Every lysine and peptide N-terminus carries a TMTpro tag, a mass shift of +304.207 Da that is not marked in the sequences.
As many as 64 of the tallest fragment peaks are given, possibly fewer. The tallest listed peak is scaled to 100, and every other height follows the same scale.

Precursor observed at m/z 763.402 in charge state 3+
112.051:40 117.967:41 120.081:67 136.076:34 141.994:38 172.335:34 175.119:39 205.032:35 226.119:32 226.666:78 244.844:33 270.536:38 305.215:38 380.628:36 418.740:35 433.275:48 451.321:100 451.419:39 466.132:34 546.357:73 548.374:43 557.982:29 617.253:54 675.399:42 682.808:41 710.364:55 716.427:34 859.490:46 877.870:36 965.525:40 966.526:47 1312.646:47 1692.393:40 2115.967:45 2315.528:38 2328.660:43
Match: AGIETTVMTDAAIFAVMSR
Estimated probability: 0.90
Competing matches: n/a
Modified residues: only the fixed ones
Molecular formula: C93[13C]7H167N23[15N]2O31S2
Backbone bonds with an ion: 7 of 18
Source protein: Translation initiation factor eIF2B subunit beta (EIF2B2, P49770)
Residues: 210-228
Taxon: Homo sapiens
Peak assignments: 175.119 is y1 +R, 710.364 is y6, 965.525 is y9 +AAI, 1312.646 is y12 +MTD, 433.275 is b2 +AG, 546.357 is b3 +I, 675.399 is b4 +E, 859.490 is b6-H2O, 120.081 is imm(F), 305.215 is intact tag, 966.526 is y9 13C

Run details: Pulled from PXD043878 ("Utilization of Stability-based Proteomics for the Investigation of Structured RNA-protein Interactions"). The sample was sourced from Homo sapiens. Sample details: strain: LNCaP; material: nuclear lysate. enzyme=trypsin. Spectra from Orbitrap Exploris 480, fragmentation method HCD.